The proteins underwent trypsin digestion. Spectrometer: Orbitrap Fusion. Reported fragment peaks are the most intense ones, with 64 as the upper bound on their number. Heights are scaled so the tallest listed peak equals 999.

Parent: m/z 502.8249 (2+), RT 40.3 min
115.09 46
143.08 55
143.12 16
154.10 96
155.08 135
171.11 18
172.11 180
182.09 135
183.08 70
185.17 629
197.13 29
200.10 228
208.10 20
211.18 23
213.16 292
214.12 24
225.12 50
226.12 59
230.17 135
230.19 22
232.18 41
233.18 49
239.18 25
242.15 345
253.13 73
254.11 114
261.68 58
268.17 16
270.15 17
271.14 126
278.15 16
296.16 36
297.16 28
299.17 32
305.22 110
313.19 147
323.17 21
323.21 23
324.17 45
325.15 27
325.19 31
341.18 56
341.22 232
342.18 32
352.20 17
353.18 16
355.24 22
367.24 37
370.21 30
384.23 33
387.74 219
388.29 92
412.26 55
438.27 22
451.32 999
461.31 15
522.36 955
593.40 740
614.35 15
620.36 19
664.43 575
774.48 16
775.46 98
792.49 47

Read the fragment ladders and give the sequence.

A neutral mass of 1003.635 Da follows from the precursor at m/z 502.8249 with charge 2+.

y ladder, read from the C-terminal end, beginning with water plus a proton (19.018):
y1 451.32: +432.30 = K(+304.21)
y2 522.36: +71.04 = A
y3 593.40: +71.04 = A
y4 664.43: +71.03 = A
y5 792.49: +128.06 = Q
Subtracting the last y ion from MH+: 212.15 = tentatively L/I + V, order unknown

b-ion series, N-terminus onward, starting at 1.007 (a proton):
b2 213.16: +212.15 = tentatively L/I + V, order unknown
b3 341.22: +128.06 = Q
b4 412.26: +71.04 = A
From the end of the b ladder to the whole peptide (MH+, less water): 574.37 = a gap (residues unknown)

Result: {212.15}QAAAK(+304.21), incomplete where a mass is shown.

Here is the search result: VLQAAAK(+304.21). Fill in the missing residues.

212.15 Da is VL, whose residues add up to 212.152.
Its calculated mass is 1003.635 Da, and the precursor gives 1003.635.

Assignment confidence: almost certain, 98%
Labelled peaks: 451.32 y1, 522.36 y2, 593.40 y3, 185.17 a2, 664.43 y4, 242.15 int(LQ), 213.16 b2, 341.22 b3, 200.10 int(QA), 172.11 int(QA-CO), 313.19 int(LQA), 271.14 int(QAA), 305.22 whole tag, 775.46 y5-NH3, 412.26 b4, 143.08 int(AA), 792.49 y5, 115.09 int(AA-CO), 384.23 int(LQAA), 342.18 int(QAAA), 214.12 int(AAA), 323.21 b3-H2O